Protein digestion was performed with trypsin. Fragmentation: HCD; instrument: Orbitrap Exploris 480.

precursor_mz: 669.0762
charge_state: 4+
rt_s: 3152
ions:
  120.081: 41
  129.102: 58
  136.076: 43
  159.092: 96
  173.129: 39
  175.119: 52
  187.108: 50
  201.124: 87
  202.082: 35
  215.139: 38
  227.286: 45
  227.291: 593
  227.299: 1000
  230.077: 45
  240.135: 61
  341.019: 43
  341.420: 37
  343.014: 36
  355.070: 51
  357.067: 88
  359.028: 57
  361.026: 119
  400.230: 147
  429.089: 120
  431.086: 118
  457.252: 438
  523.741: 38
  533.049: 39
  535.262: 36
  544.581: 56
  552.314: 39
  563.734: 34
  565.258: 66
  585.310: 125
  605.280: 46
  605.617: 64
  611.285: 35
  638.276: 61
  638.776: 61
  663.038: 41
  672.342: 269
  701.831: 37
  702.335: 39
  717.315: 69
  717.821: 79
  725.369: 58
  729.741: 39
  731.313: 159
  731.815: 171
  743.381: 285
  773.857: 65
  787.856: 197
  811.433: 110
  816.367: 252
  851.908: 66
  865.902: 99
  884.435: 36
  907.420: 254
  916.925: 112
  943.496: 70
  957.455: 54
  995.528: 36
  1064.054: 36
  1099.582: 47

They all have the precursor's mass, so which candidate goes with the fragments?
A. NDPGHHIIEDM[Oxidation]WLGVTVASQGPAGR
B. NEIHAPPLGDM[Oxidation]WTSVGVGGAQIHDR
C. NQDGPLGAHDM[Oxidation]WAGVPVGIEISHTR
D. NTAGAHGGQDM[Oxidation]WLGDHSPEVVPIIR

A, namely NDPGHHIIEDM[Oxidation]WLGVTVASQGPAGR. How many b and y ions match? 17 for A, 1 for B, 1 for C and 1 for D.

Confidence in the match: secure, 99%
Fragment assignments: 457.25 = y5 | 743.38 = y8 | 672.34 = y7 | 907.42 = b16-H2O 2+ | 816.37 = b14 2+ | 787.86 = b13 2+ | 731.82 = b12 2+ 13C | 731.31 = b12 2+ | 400.23 = y4 | 585.31 = y6 | 865.90 = b15 2+ | 159.09 = Imm-W | 201.12 = internal VT | 943.50 = y10 | 638.78 = b11 2+ 13C | 638.28 = b11 2+ | 725.37 = y8-H2O | 544.58 = b14 3+ | 957.46 = b17-NH3 2+ | 175.12 = y1 | 1099.58 = y12 | 230.08 = b2 | 173.13 = internal VT-CO | 884.44 = b8 | 611.29 = b16 3+ | 202.08 = a2